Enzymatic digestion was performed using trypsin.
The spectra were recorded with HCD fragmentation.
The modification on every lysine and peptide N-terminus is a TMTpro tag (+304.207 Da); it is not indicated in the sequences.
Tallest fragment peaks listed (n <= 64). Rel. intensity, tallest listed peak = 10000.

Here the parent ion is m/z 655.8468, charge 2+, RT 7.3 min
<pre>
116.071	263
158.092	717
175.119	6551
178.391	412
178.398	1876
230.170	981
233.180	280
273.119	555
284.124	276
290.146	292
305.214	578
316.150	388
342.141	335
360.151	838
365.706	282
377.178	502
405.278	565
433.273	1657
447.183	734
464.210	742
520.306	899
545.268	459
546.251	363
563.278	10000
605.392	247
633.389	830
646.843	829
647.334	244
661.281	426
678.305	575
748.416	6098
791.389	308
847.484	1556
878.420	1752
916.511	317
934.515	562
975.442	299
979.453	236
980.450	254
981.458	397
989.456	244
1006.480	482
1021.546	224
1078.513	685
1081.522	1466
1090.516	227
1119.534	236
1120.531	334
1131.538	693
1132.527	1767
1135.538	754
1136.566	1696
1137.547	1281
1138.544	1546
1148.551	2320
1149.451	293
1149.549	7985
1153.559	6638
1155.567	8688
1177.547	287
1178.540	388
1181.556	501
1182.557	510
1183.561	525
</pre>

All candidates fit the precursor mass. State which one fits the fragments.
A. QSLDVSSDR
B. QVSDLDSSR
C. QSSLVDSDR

Choose A, QSLDVSSDR. Matched b and y fragment ions: 16 for A, 6 for B and 10 for C.

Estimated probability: 0.99
Annotation:
158.09  y1-NH3
175.12  y1
273.12  y2-NH3
290.15  y2
305.21  cleaved tag
316.15  int(SLD)
360.15  y3-NH3
377.18  y3
405.28  a1
433.27  b1
447.18  y4-NH3
464.21  y4
520.31  b2
545.27  y5-H2O
546.25  y5-NH3
563.28  y5
605.39  a3
633.39  b3
646.84  p-H2O++
647.33  p-NH3++
661.28  y6-NH3
678.31  y6
748.42  b4
791.39  y7
847.48  b5
878.42  y8
916.51  b6-H2O
934.52  b6
1021.55  b7
1136.57  b8